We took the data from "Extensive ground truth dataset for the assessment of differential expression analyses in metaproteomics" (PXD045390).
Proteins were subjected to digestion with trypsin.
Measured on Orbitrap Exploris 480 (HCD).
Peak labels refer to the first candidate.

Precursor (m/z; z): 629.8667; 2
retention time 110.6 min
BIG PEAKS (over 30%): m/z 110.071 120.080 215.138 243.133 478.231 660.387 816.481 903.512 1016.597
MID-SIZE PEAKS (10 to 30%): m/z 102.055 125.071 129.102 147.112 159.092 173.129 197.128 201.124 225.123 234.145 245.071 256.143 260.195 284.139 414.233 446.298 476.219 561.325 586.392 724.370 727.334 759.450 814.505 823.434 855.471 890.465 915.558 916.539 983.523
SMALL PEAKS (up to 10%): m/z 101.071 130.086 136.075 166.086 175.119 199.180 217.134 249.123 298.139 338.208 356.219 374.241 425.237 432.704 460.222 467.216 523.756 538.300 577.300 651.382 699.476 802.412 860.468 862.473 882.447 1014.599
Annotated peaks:
147.112  y1 +K
260.195  y2 +L
446.298  y4 +SV
561.325  y5 +D
660.387  y6 +V
759.450  y7 +V
816.481  y8 +G
903.512  y9 +S
1016.597  y10 +I
243.133  b2 +EL
356.219  b3 +I
129.102  y1-H2O
130.086  y1-NH3
225.123  b2-H2O
338.208  b3-H2O
425.237  b4-H2O
882.447  b9-H2O
102.055  a1
215.138  a2
173.129  int. IS-CO
201.124  int. IS
Proposed peptide: ELISGVVDSVLK
Chance of being right: 99%
PTMs: none
Chemical formula: C56H99N13O19
Mass error: +0.7 ppm
Bond coverage: 9 of 11
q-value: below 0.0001
Precursor neutral mass: 1257.719 Da
Probable co-eluting peptide: EDVTDIVLNIK (2+), giving y3 374.241, y5 586.392, y6 699.476, y7 814.505